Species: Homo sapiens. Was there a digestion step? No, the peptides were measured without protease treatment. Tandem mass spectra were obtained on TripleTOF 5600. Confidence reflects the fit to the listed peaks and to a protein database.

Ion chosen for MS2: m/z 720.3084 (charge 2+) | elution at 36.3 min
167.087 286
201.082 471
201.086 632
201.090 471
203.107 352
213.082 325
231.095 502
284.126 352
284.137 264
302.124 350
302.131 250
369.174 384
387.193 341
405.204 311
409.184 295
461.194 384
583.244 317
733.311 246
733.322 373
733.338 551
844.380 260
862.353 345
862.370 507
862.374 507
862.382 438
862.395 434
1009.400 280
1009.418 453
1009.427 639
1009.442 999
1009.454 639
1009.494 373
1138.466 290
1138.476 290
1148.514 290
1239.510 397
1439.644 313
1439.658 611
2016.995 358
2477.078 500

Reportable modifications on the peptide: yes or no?
Negative.

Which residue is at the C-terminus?
Tryptophan, i.e. W.

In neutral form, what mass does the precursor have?
The calculation (m/z − 1.00728) × 2 returns 1438.602 Da.

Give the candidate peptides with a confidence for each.
AETEFENGNRSW (99%)

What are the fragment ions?
1009.454 is y8+, 201.086 is b2+, 733.338 is y6+, 862.382 is y7+, 284.126 is b3-H2O+, 1148.514 is b10+, 1138.476 is y9+, 844.380 is y7-H2O+, 302.131 is b3+